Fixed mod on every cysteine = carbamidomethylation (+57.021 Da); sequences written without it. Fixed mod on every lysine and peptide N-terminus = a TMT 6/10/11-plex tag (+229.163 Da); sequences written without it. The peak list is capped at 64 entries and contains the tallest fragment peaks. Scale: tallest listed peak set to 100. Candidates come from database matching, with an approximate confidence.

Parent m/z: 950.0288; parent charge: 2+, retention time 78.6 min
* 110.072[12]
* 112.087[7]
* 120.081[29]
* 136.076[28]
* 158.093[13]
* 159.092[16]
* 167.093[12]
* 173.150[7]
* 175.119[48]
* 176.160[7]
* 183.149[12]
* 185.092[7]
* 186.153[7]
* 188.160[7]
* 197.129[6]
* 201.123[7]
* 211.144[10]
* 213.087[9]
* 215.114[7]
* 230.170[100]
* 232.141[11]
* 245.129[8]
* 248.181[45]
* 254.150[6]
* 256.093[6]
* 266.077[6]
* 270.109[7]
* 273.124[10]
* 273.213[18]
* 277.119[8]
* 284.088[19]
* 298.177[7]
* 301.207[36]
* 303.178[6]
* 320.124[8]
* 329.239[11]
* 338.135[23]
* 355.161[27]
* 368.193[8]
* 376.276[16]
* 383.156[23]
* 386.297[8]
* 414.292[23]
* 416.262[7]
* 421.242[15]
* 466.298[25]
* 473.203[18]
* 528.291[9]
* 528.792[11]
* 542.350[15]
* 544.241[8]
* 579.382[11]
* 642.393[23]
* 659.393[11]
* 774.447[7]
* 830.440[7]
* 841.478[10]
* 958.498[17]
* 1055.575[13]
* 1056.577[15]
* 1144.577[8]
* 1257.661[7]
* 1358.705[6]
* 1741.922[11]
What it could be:
  ALQCQQWLPLSLGR, probability 0.99
Precursor mass error: +1.6 ppm
Explained intensity: 39%
Cleavages seen: 9 of 13
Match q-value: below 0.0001
Measured neutral mass: 1898.043 Da
Order not fixed by the main ion series: C4-Q5, P9-L12
Assigned peaks:
* 110.072[12] ?
* 112.087[7] imm(R-NH3)
* 120.081[29] ?
* 136.076[28] ?
* 158.093[13] y1-NH3
* 159.092[16] imm(W)
* 167.093[12] ?
* 173.150[7] ?
* 175.119[48] y1
* 176.160[7] ?
* 183.149[12] ?
* 185.092[7] ?
* 186.153[7] ?
* 188.160[7] ?
* 197.129[6] ?
* 201.123[7] ?
* 211.144[10] ?
* 213.087[9] ?
* 215.114[7] y2-NH3
* 230.170[100] cleaved tag
* 232.141[11] y2
* 245.129[8] ?
* 248.181[45] ?
* 254.150[6] ?
* 256.093[6] ?
* 266.077[6] ?
* 270.109[7] ?
* 273.124[10] ?
* 273.213[18] a1
* 277.119[8] ?
* 284.088[19] ?
* 298.177[7] int(PLS)
* 301.207[36] b1
* 303.178[6] ?
* 320.124[8] ?
* 329.239[11] ?
* 338.135[23] ?
* 355.161[27] ?
* 368.193[8] ?
* 376.276[16] ?
* 383.156[23] ?
* 386.297[8] a2
* 414.292[23] b2
* 416.262[7] ?
* 421.242[15] ?
* 466.298[25] ?
* 473.203[18] ?
* 528.291[9] ?
* 528.792[11] ?
* 542.350[15] b3
* 544.241[8] ?
* 579.382[11] ?
* 642.393[23] y6
* 659.393[11] ?
* 774.447[7] ?
* 830.440[7] b5
* 841.478[10] ?
* 958.498[17] b6
* 1055.575[13] ?
* 1056.577[15] ?
* 1144.577[8] b7
* 1257.661[7] b8
* 1358.705[6] ?
* 1741.922[11] ?

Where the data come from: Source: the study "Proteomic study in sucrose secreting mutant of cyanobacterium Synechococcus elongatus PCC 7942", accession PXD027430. Sample from Synechococcus elongatus PCC 7942 = FACHB-805. Recorded for this sample: strain: PCC 7942. Enzyme: trypsin. For these measurements the instrument was Q Exactive HF.